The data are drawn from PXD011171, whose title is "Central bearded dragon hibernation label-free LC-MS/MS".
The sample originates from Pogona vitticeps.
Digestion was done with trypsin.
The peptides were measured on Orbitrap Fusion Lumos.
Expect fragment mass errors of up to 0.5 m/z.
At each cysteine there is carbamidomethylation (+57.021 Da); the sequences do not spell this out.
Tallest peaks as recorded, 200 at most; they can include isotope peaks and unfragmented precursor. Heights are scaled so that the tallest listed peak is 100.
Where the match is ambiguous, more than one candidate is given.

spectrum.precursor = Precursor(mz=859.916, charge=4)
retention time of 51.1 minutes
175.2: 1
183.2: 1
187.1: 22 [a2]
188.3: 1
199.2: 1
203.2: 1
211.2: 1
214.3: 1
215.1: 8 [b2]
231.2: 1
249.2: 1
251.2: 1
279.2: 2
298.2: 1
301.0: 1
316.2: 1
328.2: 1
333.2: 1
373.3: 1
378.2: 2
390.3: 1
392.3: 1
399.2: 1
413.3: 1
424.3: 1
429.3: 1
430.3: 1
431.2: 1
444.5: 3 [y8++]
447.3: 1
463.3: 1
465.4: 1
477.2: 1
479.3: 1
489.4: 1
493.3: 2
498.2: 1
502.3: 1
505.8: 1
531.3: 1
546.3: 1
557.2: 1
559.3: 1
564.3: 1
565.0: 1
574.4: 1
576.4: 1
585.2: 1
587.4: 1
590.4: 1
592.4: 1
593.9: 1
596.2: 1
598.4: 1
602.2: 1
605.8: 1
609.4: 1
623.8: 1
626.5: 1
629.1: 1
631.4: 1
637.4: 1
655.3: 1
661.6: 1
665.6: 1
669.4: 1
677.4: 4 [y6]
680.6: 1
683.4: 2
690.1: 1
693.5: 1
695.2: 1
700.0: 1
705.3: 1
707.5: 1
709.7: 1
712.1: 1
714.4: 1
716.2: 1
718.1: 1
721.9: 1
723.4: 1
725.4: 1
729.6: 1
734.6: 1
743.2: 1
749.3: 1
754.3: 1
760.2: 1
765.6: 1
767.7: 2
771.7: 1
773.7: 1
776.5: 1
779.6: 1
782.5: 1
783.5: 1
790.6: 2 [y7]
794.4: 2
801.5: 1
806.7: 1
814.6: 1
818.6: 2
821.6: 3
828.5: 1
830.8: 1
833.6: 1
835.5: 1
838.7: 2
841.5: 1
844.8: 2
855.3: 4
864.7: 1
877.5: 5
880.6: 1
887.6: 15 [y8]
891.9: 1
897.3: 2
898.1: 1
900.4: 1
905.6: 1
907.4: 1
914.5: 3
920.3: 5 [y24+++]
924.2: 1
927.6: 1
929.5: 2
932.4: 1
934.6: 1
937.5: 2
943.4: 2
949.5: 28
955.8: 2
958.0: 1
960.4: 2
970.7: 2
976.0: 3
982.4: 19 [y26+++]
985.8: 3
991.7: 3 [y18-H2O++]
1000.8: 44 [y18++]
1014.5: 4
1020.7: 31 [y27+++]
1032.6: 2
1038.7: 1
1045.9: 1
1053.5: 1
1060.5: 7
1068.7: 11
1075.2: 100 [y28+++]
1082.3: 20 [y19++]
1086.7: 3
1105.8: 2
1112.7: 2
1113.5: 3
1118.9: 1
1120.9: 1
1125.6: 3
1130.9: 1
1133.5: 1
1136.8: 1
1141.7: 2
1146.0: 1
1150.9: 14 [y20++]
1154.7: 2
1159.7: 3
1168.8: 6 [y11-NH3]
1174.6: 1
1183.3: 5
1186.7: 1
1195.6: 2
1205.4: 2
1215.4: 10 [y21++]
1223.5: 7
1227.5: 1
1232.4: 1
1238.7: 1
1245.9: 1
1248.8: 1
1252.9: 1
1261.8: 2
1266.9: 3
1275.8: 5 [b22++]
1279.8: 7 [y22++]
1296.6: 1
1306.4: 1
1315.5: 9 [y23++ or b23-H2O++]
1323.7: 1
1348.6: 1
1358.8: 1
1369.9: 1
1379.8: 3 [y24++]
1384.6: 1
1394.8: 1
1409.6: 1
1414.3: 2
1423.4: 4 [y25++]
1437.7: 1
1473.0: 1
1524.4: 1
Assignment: TLYDVSEAEEHYPAQYRAQNPSPISTVSQR [0.99]
Modifications: none
Elemental formula: C149H226N42O52
Calculated mass: 3435.6331 Da
Explained intensity: 58%
Protein's organism: Pogona vitticeps
Measured neutral mass: 3435.635 Da
Stretches of unproven order: T1-L2, E7-A8, P13-S22, S25-R30